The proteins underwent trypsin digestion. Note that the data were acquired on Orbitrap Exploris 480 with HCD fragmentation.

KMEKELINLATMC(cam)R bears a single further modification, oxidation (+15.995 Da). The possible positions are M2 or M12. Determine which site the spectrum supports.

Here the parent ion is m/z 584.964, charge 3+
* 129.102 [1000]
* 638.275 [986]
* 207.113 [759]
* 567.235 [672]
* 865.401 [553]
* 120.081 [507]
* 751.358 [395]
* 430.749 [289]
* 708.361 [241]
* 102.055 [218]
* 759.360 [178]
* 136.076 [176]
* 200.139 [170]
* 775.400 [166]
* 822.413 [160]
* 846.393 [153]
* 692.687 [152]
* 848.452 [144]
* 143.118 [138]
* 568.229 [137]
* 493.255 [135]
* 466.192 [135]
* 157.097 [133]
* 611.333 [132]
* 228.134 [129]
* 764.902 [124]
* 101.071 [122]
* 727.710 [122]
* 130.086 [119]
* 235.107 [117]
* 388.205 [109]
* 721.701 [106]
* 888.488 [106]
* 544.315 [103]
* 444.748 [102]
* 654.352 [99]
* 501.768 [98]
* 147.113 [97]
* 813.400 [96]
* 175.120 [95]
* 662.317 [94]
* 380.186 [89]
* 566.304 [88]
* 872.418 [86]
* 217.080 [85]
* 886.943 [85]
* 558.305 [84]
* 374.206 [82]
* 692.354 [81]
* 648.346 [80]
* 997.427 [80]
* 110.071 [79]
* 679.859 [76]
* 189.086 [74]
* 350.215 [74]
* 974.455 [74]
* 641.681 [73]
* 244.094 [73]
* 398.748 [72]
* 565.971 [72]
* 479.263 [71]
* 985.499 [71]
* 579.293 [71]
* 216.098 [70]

The modification is located at M2, i.e. KM(ox)EKELINLATMC(cam)R. y4 at 567.235, y5 at 638.275 and y7 at 865.401: consistent with M2, not with M12.

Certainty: confident
Explained peaks:
mz,ion
175.120,y1
466.192,y3
567.235,y4
638.275,y5
751.358,y6
865.401,y7
662.317,b5
775.400,b6
388.205,b6(2+)
888.488,b7
444.748,b7(2+)
501.768,b8(2+)
558.305,b9(2+)
985.499,b8-17
493.255,b8-17(2+)
579.293,parent-17(3+)
102.055,imm E